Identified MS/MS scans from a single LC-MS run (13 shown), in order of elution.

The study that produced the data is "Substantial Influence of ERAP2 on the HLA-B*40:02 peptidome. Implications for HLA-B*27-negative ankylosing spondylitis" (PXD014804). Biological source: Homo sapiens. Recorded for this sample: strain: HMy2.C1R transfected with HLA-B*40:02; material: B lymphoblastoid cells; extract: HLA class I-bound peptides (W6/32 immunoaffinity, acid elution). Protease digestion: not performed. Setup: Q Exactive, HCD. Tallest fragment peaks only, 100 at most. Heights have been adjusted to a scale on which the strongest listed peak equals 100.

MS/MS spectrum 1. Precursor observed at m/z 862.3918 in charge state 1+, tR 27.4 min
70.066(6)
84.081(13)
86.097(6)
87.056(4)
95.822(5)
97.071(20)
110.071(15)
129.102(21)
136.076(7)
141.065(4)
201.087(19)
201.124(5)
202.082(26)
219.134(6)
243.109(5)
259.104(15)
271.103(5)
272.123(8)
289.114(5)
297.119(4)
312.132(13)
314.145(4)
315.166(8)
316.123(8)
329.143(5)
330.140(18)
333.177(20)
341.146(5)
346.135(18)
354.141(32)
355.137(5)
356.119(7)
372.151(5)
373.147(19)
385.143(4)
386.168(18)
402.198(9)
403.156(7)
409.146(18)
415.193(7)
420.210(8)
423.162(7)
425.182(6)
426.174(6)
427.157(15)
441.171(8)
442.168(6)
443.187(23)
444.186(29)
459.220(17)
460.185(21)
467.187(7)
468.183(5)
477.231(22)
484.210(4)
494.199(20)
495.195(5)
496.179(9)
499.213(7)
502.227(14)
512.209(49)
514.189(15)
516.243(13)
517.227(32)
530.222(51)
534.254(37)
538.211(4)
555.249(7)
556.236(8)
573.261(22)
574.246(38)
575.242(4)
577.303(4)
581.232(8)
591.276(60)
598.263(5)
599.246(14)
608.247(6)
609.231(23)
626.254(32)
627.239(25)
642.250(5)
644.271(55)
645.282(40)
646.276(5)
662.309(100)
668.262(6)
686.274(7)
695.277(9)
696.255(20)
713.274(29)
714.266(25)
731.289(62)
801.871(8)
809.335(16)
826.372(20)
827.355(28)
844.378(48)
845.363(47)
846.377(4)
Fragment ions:
y2 +SL	219.134
y3 +N	333.177
y4 +S	420.210
y5 +G	477.231
y6 +G	534.254
y7 +G	591.276
y8 +A	662.309
b2 +AE	201.087
b3 +A	272.123
b4 +G	329.143
b5 +G	386.168
b6 +G	443.187
b7 +S	530.222
b8 +N	644.271
b9 +S	731.289
y2-H2O	201.124
y3-H2O	315.166
y4-H2O	402.198
y5-H2O	459.220
y6-H2O	516.243
y6-NH3	517.227
y7-H2O	573.261
y7-NH3	574.246
y8-NH3	645.282
b6-H2O	425.182
b7-H2O	512.209
b8-H2O	626.254
b8-NH3	627.239
b9-H2O	713.274
b9-NH3	714.266
a6	415.193
a7	502.227
p-H2O	844.378
p-NH3	845.363
int SN	202.082
int AGGG	243.109
int GSN	259.104
int SNS-H2O	271.103
int SNS	289.114
int GGSN	316.123
int GSNS	346.135
imm L/I	86.097
imm N	87.056
Rank 1: AEAGGGSNSL [firm, 99%]
Formula: C33H55N11O16
Precursor error: +2.0 ppm
Intensity explained: 63%
Bond coverage: 8 of 9
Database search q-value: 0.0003

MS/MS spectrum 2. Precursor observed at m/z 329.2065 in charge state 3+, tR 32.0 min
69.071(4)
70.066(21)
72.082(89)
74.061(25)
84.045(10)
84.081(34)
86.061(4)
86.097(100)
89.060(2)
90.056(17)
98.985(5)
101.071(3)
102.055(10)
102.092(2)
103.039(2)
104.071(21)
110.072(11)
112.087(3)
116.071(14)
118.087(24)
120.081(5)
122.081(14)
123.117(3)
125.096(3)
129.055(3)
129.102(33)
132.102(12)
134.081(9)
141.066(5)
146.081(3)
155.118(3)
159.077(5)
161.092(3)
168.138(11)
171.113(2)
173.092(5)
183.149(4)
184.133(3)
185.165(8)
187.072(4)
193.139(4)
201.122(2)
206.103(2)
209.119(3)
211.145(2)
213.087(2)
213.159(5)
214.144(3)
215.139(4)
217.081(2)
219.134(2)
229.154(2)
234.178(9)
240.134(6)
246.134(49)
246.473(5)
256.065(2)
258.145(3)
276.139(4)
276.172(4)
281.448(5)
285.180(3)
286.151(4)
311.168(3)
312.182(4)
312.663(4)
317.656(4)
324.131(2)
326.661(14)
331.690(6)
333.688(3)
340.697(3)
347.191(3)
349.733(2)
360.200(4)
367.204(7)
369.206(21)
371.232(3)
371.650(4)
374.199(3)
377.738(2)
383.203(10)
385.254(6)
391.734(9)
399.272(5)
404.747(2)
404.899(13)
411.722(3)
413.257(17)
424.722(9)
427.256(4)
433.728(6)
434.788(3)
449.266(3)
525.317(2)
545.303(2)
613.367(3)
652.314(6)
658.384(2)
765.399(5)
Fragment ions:
y1 +A	90.056
y2 +A	161.092
b2 +KE	258.145
b3 +I	371.232
b5 +NK	613.367
b7²⁺ +IV	413.257
b2-H2O	240.134
b7-NH3²⁺	404.747
imm V	72.082
imm E-H2O	84.045
imm K-NH3	84.081
imm L/I	86.097
imm E	102.055
Rank 1: KEINKIVAA [good, 95%]
Formula: C44H80N12O13
Precursor error: +0.9 ppm
Intensity explained: 34%
Bond coverage: 5 of 8
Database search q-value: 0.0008

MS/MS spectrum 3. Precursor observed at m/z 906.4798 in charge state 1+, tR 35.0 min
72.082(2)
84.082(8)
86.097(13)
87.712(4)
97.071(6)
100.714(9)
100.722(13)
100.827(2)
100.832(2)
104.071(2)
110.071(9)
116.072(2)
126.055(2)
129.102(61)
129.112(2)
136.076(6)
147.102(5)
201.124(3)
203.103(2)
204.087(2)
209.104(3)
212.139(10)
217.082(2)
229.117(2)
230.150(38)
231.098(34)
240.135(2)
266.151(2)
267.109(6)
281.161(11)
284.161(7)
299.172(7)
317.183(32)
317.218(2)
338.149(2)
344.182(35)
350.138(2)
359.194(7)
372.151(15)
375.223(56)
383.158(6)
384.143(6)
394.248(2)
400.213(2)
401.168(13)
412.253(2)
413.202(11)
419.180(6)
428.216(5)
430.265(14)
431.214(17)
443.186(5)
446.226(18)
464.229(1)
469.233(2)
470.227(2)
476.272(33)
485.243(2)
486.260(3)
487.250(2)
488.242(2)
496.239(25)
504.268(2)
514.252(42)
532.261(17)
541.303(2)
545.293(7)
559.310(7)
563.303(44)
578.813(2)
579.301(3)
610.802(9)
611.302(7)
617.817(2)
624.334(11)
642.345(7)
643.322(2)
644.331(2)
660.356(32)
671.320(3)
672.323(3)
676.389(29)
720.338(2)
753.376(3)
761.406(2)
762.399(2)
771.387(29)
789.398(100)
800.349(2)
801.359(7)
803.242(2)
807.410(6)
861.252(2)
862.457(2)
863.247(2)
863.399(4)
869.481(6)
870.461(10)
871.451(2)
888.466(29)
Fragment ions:
y3 +KEV	375.223
y4 +T	476.272
y5 +S	563.303
y6 +I	676.389
b2 +TE	231.098
b3 +I	344.182
b4 +S	431.214
b5 +T	532.261
b6 +K	660.356
b7 +E	789.398
y2-H2O	229.117
y5-H2O	545.293
b4-H2O	413.202
b5-H2O	514.252
b6-H2O	642.345
b7-H2O	771.387
a2	203.103
a5	504.268
a7	761.406
p-H2O	888.466
int IS	201.124
int TK-H2O	212.139
int TK	230.150
int STK-H2O	299.172
int STK	317.183
int TKE	359.194
int ISTK	430.265
int STKE	446.226
imm V	72.082
imm K-NH3	84.082
imm L/I	86.097
Rank 1: TEISTKEV [firm, 99%]
Formula: C38H67N9O16
Precursor error: +2.1 ppm
Intensity explained: 65%
Bond coverage: 6 of 7
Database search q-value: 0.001

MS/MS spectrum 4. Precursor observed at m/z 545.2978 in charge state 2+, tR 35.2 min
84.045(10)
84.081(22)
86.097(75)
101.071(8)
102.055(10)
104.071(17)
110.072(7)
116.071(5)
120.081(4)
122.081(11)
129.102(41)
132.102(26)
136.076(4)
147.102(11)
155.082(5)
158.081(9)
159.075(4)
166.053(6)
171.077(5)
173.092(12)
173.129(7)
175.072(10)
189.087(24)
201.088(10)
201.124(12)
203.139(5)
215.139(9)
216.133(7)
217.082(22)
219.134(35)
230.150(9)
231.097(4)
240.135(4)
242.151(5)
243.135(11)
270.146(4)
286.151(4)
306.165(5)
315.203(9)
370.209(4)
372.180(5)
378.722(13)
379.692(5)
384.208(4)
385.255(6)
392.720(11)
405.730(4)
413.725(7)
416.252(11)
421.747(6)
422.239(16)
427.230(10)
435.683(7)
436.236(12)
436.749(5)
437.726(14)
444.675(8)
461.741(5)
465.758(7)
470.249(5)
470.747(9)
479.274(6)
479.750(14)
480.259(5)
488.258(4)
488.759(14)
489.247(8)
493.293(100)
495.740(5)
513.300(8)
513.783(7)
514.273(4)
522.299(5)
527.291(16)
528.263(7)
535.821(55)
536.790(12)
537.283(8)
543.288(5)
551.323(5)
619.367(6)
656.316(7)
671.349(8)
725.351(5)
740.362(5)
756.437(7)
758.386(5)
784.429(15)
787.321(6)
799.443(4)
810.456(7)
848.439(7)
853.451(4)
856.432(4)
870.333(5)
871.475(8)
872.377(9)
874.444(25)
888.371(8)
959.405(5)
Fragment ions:
y1 +L	132.102
y2 +S	219.134
y3 +S	306.165
b2 +RE	286.151
b4 +KE	543.288
b5 +Q	671.349
b6 +L	784.429
b6²⁺	392.720
b7²⁺ +S	436.236
b8²⁺ +S	479.750
y2-H2O	201.124
b6-NH3²⁺	384.208
b7-H2O	853.451
b7-H2O²⁺	427.230
b8-H2O²⁺	470.747
a6	756.437
p-NH3²⁺	536.790
imm E-H2O	84.045
imm K-NH3	84.081
imm L/I	86.097
imm Q	101.071
imm E	102.055
Rank 1: REKEQLSSL [firm, 99%]
Formula: C45H80N14O17
Precursor error: -1.4 ppm
Intensity explained: 29%
Bond coverage: 6 of 8
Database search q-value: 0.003

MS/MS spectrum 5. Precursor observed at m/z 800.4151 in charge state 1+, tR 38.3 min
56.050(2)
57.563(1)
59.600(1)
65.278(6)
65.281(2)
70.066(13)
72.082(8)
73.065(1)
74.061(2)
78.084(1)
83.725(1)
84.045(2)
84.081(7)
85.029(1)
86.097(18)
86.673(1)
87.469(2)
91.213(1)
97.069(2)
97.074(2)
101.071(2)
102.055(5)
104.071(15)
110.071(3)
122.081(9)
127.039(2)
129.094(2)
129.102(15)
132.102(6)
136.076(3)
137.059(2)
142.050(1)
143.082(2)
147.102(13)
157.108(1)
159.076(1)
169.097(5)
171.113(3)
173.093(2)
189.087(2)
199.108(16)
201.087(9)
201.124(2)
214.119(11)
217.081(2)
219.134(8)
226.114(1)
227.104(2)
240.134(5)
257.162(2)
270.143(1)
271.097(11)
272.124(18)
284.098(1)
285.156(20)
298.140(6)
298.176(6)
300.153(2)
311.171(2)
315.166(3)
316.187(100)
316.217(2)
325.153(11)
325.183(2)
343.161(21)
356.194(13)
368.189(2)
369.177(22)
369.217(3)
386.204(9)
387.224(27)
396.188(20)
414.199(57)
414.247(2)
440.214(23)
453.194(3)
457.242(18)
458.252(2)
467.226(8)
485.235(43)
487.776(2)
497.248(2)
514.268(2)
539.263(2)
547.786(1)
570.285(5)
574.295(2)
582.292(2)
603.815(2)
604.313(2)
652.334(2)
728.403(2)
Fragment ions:
y1 +L	132.102
y2 +S	219.134
y3 +P	316.187
y4 +A	387.224
b2 +AE	201.087
b3 +A	272.124
b4 +A	343.161
b5 +A	414.199
b6 +A	485.235
b7 +P	582.292
y2-H2O	201.124
y3-H2O	298.176
y4-H2O	369.217
b4-H2O	325.153
b5-H2O	396.188
b6-H2O	467.226
a2	173.093
a4	315.166
a5	386.204
a6	457.242
int AA	143.082
int AP	169.097
int AAA	214.119
int AAP	240.134
int AAAA	285.156
int AAAP	311.171
imm P	70.066
imm E-H2O	84.045
imm L/I	86.097
imm E	102.055
Rank 1: AEAAAAPSL [good, 85%] or AEAAAAPTV [speculative, 15%]
Formula: C34H57N9O13
Precursor error: +0.3 ppm
Intensity explained: 64%
Bond coverage: 7 of 8
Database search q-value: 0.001

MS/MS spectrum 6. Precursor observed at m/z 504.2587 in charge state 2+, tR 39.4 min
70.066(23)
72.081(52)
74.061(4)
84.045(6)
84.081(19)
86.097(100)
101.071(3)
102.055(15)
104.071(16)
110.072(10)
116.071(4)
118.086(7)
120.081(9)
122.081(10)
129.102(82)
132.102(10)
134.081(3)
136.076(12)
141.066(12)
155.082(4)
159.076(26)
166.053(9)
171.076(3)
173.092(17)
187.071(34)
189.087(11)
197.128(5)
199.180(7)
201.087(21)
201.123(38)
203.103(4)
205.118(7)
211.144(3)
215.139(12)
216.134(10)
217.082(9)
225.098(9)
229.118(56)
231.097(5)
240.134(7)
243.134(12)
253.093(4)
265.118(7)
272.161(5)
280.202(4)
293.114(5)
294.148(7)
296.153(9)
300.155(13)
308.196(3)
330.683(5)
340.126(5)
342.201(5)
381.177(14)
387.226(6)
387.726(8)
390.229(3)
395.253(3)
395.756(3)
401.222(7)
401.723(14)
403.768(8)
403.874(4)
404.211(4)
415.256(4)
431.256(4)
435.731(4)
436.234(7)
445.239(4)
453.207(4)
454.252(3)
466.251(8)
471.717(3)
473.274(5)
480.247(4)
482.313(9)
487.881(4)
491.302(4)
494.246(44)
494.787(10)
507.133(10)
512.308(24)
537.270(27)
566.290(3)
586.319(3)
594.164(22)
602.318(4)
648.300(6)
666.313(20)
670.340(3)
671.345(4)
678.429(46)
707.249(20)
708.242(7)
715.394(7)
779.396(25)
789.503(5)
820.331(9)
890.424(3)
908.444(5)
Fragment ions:
y1 +M[+15.9949]	166.053
y2 +K	294.148
y3 +S	381.177
y4 +V	480.247
y5 +G	537.270
y6 +E	666.313
y7 +I	779.396
y8 +E	908.444
b2 +VE	229.118
b3 +I	342.201
y5-CH4SO	473.274
y6-CH4SO	602.318
y6-H2O	648.300
y7-CH4SO	715.394
y8-H2O	890.424
a2	201.123
int IEG	300.155
imm V	72.081
imm E-H2O	84.045
imm K-NH3	84.081
imm L/I	86.097
imm E	102.055
Rank 1: VEIEGVSKM[+15.9949] [firm, 99%]
Formula: C42H74N10O16S
Precursor error: +2.3 ppm
Intensity explained: 36%
Bond coverage: 8 of 8
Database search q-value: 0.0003

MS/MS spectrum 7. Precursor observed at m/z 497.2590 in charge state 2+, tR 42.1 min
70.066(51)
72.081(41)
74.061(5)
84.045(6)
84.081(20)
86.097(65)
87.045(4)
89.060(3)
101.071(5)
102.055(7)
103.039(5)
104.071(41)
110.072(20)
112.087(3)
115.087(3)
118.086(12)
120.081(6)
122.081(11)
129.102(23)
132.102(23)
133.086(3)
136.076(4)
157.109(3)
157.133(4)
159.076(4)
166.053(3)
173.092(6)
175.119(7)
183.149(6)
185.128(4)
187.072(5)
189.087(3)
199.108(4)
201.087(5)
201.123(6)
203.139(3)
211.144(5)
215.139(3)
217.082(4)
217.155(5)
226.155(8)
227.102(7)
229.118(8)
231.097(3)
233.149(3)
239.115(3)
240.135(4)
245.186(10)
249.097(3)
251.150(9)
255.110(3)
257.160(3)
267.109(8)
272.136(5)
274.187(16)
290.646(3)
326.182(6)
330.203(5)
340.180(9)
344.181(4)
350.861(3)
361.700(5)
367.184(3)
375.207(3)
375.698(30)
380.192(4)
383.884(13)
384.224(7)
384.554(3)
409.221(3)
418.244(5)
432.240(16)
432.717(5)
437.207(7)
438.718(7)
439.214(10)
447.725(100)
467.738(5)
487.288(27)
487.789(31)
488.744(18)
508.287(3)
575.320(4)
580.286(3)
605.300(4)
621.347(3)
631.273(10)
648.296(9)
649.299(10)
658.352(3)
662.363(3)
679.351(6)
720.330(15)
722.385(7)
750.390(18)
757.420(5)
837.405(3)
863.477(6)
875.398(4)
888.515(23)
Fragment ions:
y1 +V	118.086
y2 +R	274.187
y5 +SVD	575.320
y6 +F	722.385
y6²⁺	361.700
y7 +D	837.405
b2 +RD	272.136
b5 +FSV	605.300
b6 +D	720.330
b7²⁺ +R	438.718
y2-NH3	257.160
b2-NH3	255.110
p-NH3²⁺	488.744
imm V	72.081
imm R-NH3	112.087
imm F	120.081
Rank 1: RDFSVDRV [good, 90%]
Formula: C42H68N14O14
Precursor error: -0.5 ppm
Intensity explained: 15%
Bond coverage: 6 of 7
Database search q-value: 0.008

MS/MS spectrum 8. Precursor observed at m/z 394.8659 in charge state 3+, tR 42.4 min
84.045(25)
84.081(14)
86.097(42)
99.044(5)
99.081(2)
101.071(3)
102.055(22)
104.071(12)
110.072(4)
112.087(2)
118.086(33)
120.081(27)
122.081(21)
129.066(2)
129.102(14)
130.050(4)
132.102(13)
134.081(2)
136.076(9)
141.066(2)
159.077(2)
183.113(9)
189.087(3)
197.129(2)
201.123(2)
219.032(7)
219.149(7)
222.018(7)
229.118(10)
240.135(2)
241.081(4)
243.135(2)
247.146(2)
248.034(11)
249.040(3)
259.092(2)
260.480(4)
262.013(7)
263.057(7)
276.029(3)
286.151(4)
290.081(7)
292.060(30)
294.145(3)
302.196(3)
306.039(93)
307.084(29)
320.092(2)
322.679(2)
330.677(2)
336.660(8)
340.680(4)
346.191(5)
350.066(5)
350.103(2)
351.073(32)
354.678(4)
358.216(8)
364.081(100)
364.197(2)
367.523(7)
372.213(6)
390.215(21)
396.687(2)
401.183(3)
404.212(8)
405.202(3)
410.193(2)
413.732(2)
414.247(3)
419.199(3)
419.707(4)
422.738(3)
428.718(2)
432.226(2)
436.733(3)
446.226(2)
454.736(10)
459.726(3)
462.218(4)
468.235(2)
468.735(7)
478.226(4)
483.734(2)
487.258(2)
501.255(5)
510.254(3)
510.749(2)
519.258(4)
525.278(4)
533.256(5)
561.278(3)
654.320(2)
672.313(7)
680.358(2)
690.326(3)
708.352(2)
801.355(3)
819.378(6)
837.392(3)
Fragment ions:
y1 +V	118.086
b2 +RE	286.151
b3 +K	414.247
b4 +M[+15.9949]	561.278
b5 +F	708.352
b5²⁺	354.678
b6²⁺ +V	404.212
b7²⁺ +E	468.735
b8²⁺ +E	533.256
y2-H2O	229.118
b7-H2O²⁺	459.726
a5	680.358
imm E-H2O	84.045
imm K-NH3	84.081
imm E	102.055
imm R-NH3	112.087
imm F	120.081
Rank 1: REKM[+15.9949]FVEEV [good, 90%]
Formula: C51H83N13O17S
Precursor error: +0.7 ppm
Intensity explained: 20%
Bond coverage: 7 of 8
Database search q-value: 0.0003

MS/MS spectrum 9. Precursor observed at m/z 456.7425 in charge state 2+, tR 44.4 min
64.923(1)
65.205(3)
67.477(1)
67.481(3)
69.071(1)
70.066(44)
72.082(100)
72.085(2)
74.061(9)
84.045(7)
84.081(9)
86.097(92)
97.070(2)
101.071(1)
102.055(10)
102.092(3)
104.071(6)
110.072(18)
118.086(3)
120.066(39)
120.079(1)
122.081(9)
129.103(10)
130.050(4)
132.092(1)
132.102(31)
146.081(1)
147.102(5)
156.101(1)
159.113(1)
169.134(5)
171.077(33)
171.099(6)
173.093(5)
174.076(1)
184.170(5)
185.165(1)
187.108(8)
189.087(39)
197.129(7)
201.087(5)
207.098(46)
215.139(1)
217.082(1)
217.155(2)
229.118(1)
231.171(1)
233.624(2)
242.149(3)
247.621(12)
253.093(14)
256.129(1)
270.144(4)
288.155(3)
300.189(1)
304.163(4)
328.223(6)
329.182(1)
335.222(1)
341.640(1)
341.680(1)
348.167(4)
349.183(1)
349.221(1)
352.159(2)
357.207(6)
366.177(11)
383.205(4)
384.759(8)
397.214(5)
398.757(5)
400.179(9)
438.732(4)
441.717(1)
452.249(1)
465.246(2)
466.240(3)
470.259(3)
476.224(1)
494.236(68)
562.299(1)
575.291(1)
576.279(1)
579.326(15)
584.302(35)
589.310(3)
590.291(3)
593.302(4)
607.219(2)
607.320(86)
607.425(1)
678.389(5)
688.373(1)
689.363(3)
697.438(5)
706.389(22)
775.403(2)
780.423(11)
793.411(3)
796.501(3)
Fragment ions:
y1 +T	120.066
y2 +S	207.098
b2 +HD	253.093
b3 +I	366.177
b4 +Q	494.236
b4²⁺	247.621
b5 +I	607.320
b5²⁺	304.163
b6 +V	706.389
b7²⁺ +S	397.214
y1-H2O	102.055
y2-H2O	189.087
y3-H2O	288.155
b3-H2O	348.167
b4-H2O	476.224
b5-H2O	589.310
b5-NH3	590.291
b6-H2O	688.373
b6-NH3	689.363
b7-H2O	775.403
a4	466.240
a5	579.326
a6	678.389
int VS-CO	159.113
int VS	187.108
int DI	229.118
int IQ	242.149
int IVS	300.189
int DIQI	470.259
imm V	72.082
imm T	74.061
imm Q-NH3	84.045
imm L/I	86.097
imm Q	101.071
imm H	110.072
Rank 1: HDIQIVST [firm, 98%]
Formula: C39H65N11O14
Precursor error: -0.9 ppm
Intensity explained: 65%
Bond coverage: 6 of 7
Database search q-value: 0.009

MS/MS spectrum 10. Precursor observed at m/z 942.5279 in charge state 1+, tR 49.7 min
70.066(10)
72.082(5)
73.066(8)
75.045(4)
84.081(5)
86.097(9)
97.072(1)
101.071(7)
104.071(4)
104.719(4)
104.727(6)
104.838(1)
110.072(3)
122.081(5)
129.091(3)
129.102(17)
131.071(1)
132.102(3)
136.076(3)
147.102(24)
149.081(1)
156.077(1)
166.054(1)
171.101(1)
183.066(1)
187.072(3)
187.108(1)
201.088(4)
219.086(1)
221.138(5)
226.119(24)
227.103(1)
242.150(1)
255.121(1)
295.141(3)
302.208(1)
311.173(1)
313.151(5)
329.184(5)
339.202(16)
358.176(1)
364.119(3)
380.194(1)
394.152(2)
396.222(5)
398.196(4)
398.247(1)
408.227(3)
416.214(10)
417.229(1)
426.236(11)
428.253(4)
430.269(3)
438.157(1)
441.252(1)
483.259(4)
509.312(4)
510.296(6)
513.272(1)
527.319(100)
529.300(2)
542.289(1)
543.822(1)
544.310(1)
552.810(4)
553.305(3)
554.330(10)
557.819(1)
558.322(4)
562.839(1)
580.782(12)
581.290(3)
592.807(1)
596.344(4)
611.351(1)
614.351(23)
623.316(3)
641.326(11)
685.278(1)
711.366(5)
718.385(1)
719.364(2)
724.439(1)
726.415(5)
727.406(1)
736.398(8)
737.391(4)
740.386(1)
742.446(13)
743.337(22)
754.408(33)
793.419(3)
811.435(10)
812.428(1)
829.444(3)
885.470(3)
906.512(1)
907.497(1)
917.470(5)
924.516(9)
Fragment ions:
y1 +L	132.102
y3 +LG	302.208
y4 +Q	430.269
y5 +P	527.319
y6 +S	614.351
y7 +K	742.446
b2 +AE	201.088
b3 +K	329.184
b4 +S	416.214
b5 +P	513.272
b6 +Q	641.326
b7 +L	754.408
b8 +G	811.435
y5-NH3	510.296
y6-H2O	596.344
y7-H2O	724.439
b6-H2O	623.316
b7-H2O	736.398
b7-NH3	737.391
b8-H2O	793.419
a7	726.415
p-H2O	924.516
int PQ	226.119
int QL	242.150
int SPQ-H2O	295.141
int SPQ	313.151
int PQL	339.202
int PQLG	396.222
int SPQL	426.236
imm P	70.066
imm K-NH3	84.081
imm L/I	86.097
imm Q	101.071
Rank 1: AEKSPQLGL [firm, 99%]
Formula: C41H71N11O14
Precursor error: +2.6 ppm
Intensity explained: 60%
Bond coverage: 7 of 8
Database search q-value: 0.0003

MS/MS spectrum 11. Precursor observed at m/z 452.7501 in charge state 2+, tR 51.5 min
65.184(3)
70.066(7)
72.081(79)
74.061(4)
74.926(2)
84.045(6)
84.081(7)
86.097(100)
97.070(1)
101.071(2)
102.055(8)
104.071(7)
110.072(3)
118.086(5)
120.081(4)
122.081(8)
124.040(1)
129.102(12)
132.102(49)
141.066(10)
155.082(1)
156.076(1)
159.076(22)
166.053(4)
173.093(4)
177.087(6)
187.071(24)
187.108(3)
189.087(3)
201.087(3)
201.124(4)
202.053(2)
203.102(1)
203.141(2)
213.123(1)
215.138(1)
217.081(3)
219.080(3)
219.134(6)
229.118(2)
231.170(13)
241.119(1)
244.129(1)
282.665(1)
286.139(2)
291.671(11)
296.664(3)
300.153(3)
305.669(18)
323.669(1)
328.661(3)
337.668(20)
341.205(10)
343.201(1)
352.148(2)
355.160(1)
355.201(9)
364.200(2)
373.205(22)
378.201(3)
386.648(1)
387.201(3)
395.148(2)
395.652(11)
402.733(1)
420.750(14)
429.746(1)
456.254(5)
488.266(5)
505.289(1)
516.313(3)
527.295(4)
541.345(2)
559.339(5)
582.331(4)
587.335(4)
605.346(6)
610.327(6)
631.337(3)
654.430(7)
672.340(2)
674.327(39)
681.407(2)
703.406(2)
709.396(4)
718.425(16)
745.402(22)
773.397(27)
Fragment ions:
y1 +L	132.102
y2 +V	231.170
y3 +M[+15.9949]	378.201
y5 +RA	605.346
y6 +L	718.425
b2 +GE	187.071
b3 +L	300.153
b4 +R	456.254
b5 +A	527.295
b6 +M[+15.9949]	674.327
b6²⁺	337.668
b7 +V	773.397
b7²⁺	387.201
y5-CH4SO	541.345
y6-CH4SO	654.430
b6-CH4SO	610.327
b6-H2O²⁺	328.661
b7-CH4SO	709.396
a2	159.076
a7	745.402
p-CH4SO²⁺	420.750
int AM[+15.9949]	219.080
int LRAM[+15.9949]	488.266
imm V	72.081
imm E-H2O	84.045
imm L/I	86.097
imm E	102.055
Rank 1: GELRAM[+15.9949]VL [firm, 99%]
Formula: C38H69N11O12S
Precursor error: +0.9 ppm
Intensity explained: 66%
Bond coverage: 6 of 7
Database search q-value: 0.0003

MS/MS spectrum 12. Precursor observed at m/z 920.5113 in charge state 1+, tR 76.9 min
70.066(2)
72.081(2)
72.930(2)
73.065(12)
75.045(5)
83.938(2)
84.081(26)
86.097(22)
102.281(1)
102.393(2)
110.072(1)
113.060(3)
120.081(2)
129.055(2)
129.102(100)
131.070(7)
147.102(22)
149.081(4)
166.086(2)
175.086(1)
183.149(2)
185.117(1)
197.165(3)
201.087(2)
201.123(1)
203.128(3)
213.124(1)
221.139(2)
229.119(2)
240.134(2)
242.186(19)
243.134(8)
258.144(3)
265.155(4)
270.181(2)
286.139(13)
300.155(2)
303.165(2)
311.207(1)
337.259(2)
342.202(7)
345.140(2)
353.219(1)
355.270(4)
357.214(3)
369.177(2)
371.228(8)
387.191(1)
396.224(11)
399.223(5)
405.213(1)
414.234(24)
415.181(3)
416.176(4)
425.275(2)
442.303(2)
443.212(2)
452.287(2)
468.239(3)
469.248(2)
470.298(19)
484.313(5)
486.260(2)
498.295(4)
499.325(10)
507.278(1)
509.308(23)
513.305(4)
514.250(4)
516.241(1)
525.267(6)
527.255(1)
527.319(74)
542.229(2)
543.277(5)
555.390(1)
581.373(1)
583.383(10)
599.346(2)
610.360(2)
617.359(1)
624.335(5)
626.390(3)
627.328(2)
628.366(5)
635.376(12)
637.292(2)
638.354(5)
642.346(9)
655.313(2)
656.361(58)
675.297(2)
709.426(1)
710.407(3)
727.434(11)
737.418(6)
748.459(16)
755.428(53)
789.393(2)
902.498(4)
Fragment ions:
y1 +F	166.086
y2 +V	265.155
y4 +IE	507.278
y5 +K	635.376
y6 +I	748.459
b3 +GDI	286.139
b4 +K	414.234
b5 +I	527.319
b6 +E	656.361
b7 +V	755.428
y5-H2O	617.359
b4-H2O	396.224
b5-H2O	509.308
b6-H2O	638.354
b7-H2O	737.418
a3	258.144
a5	499.325
a6	628.366
a7	727.434
p-H2O	902.498
int DI-CO	201.123
int DI	229.119
int IK	242.186
int IE	243.134
int IEV	342.202
int KIE-H2O	353.219
int IKI	355.270
int DIK	357.214
int KIE	371.228
int DIKI	470.298
int IKIE	484.313
imm V	72.081
imm K-NH3	84.081
imm L/I	86.097
imm F	120.081
Rank 1: GDIKIEVF [firm, 99%]
Formula: C43H69N9O13
Precursor error: +2.8 ppm
Intensity explained: 61%
Bond coverage: 6 of 7
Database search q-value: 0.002

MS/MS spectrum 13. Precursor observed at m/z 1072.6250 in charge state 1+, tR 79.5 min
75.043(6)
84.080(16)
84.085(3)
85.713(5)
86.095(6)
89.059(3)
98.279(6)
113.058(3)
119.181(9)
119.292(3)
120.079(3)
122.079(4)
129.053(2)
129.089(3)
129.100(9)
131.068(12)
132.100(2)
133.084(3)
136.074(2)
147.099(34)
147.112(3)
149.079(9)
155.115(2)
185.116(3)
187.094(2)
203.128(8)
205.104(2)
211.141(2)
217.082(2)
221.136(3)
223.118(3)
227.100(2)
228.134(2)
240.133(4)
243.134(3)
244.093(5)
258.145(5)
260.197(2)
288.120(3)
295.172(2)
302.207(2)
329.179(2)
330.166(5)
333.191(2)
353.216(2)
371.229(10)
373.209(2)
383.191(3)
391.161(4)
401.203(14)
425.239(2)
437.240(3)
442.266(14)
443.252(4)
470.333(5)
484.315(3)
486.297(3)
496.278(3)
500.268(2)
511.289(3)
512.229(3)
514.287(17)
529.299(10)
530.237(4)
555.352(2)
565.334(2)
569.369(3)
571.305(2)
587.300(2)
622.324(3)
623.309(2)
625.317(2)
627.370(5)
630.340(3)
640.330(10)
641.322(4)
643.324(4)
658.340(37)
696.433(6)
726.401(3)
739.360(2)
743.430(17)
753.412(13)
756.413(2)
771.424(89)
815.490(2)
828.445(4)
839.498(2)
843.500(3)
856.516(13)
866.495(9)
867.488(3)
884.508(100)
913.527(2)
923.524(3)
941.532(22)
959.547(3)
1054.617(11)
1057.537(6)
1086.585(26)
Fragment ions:
y1 +L	132.100
y3 +IG	302.207
y8	815.490
b2 +KE	258.145
b3 +I	371.229
b4 +A	442.266
b5 +S	529.299
b6 +E	658.340
b7 +I	771.424
b8 +I	884.508
b9 +G	941.532
b5-H2O	511.289
b6-H2O	640.330
b7-H2O	753.412
b8-H2O	866.495
b8-NH3	867.488
b9-H2O	923.524
a7	743.430
a8	856.516
p-H2O	1054.617
int SE	217.082
int EI	243.134
int ASE	288.120
int SEI	330.166
int EIAS	401.203
int SEII	443.252
imm K-NH3	84.080
imm L/I	86.095
Rank 1: KEIASEIIGL [firm, 99%]
Formula: C48H85N11O16
Precursor error: +0.1 ppm
Intensity explained: 57%
Bond coverage: 8 of 9
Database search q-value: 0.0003